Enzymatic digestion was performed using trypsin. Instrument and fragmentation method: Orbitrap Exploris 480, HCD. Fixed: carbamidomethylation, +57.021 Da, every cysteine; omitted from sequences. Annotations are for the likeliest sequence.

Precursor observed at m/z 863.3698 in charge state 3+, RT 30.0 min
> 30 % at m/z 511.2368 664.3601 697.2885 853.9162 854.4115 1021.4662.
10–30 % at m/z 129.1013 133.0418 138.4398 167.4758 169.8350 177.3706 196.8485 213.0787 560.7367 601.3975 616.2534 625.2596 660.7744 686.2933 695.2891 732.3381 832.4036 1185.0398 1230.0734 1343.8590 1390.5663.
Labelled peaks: y4 = 511.2368, y6 = 697.2885, y9 = 1021.4662, b6 = 732.3381, b9++ = 560.7367, b10++ = 625.2596, b11++ = 660.7744, y1-H2O = 129.1013, b10-H2O++ = 616.2534, b12-NH3 = 1390.5663, b12-H2O++ = 695.2891, imm(C(cam)) = 133.0418
Sequence: EHNLHTVCEEASCPNIGECFGK (prob. 0.90)
Elemental formula: C106H162N32O38S3; Intensity explained: 52%